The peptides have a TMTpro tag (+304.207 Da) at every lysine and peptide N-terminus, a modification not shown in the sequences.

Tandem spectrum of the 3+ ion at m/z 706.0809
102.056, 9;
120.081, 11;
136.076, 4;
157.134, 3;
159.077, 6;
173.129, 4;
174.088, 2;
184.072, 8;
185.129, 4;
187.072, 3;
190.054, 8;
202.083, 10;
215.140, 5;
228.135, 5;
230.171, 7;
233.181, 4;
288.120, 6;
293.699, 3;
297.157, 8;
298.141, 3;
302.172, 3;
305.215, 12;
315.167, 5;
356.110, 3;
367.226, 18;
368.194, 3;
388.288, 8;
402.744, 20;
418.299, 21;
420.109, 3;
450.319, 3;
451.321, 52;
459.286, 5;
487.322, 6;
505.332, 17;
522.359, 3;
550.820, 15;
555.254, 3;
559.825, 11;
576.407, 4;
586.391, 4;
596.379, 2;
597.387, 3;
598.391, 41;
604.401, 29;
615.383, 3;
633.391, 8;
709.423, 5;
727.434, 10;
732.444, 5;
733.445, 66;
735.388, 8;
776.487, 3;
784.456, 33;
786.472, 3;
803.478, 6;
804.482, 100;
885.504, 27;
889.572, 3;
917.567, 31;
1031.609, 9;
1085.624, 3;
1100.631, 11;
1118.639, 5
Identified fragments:
- b_5, 804.482
- b_4, 733.445
- y_1, 451.321
- y_2, 598.391
- y_4, 784.456
- b_6, 917.567
- b_3, 604.401
- y_5, 885.504
- b_1, 418.299
- b_2, 505.332
- whole tag, 305.215
- immonium F, 120.081
- b_8-H2O, 1100.631
- y_3, 727.434
- int(NS), 202.083
- b_7, 1031.609
- immonium E, 102.056
- int(LNS-H2O), 297.157
- int(NS-H2O), 184.072
- int(TGE), 288.120
- b_2-H2O, 487.322
- int(TG), 159.077
- int(LN), 228.135
- int(LNS), 315.167
- b_8, 1118.639
- y_3-H2O, 709.423
- int(LT), 215.140
- b_3-H2O, 586.391
- int(AL), 185.129
- a_3, 576.407
- a_6, 889.572
- b_5-H2O, 786.472
- int(AL-CO), 157.134
- int(SLT), 302.172
- a_5, 776.487
- int(GE), 187.072
- y_7, 1085.624
- int(NS-CO), 174.088
Plausible peptides:
1. LSVEALNSLTGEFK (very high)
Modifications: only the fixed ones; Chemical formula: C83[13C]14H160N18[15N]4O29; Precursor error: +6.4 ppm; Intensity explained: 78%; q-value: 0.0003; From protein: Creatine kinase M-type (Ckm, P07310); Protein's organism: Mus musculus; Observed mass: 2115.221 Da

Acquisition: Material from Mus musculus was analysed. Experimental condition: material: heart tissue; fraction: 31. Digestion: trypsin. Fragment spectra were generated by HCD and measured on Q Exactive HF.